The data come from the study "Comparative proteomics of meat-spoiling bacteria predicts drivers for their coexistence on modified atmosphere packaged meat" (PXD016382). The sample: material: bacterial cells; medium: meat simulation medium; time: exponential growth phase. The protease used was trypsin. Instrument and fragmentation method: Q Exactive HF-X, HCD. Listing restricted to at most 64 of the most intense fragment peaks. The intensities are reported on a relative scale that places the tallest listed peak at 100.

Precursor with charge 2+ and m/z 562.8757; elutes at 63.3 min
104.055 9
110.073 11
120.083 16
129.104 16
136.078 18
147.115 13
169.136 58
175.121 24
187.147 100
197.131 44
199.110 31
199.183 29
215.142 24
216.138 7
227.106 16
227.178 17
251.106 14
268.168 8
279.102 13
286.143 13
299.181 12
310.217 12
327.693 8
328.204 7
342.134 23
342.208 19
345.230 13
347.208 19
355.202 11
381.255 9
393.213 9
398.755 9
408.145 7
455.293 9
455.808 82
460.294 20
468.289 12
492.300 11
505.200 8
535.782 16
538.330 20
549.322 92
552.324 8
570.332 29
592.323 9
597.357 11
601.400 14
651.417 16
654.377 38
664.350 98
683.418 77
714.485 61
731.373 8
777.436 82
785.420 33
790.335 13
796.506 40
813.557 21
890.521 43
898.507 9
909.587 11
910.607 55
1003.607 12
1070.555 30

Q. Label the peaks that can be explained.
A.
147.115 → y1 +K
601.400 → y5
714.485 → y6 +I
813.557 → y7 +V
910.607 → y8 +P
455.808 → y8²⁺
215.142 → b2 +TI
129.104 → y1-H2O
197.131 → b2-H2O
187.147 → a2
310.217 → int(IPV)
342.208 → int(ILD)
455.293 → int(ILDI)
538.330 → int(PVILD)
651.417 → int(PVILDI)

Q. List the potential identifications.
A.
  TIPVILDIIK, 99%
Another precursor seems to contribute: SKSPVAIIILDGFGLR (3+, m/z 562.68): y1 175.121, b2 216.138, y3 345.230, y4 492.300, y5 549.322, b6 570.332, y6 664.350, b7 683.418, y7 777.436, b8 796.506, y8 890.521, b9 909.587, y9 1003.607